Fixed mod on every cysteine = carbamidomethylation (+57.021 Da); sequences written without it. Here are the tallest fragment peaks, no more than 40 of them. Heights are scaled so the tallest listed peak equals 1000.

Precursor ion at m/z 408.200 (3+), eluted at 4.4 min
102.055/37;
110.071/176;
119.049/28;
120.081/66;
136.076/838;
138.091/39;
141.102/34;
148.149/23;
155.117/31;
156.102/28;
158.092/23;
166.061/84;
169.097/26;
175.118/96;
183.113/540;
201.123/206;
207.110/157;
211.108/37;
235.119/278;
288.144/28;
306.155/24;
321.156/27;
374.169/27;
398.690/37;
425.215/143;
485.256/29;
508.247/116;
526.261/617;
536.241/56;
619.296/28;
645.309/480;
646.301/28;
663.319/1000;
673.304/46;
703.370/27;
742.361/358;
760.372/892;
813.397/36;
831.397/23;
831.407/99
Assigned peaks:
y1: 175.12
y3: 425.22
y4: 526.26
y5: 663.32
y6: 760.37
y7: 831.41
y1-NH3: 158.09
y2-NH3: 321.16
y4-H2O: 508.25
y5-H2O: 645.31
y6-H2O: 742.36
y7-H2O: 813.40
b2-H2O: 211.11
b3-H2O: 374.17
a1: 102.06
a2: 201.12
internal-AP-CO: 141.10
internal-AP: 169.10
internal-PH: 235.12
internal-APH: 306.16
immonium H: 110.07
immonium Y: 136.08
Interpretation: EVYAPHTSYR
Certainty: confident
Mods: none
Molecular formula: C55H79N15O17
Intensity explained: 81%
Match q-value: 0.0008
Observed mass: 1221.578 Da

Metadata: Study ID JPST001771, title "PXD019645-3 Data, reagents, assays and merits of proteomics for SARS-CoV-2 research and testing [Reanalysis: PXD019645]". Conditions of this sample: material: cells. Digestion protease: trypsin. What were the spectra measured on? Orbitrap Fusion Lumos.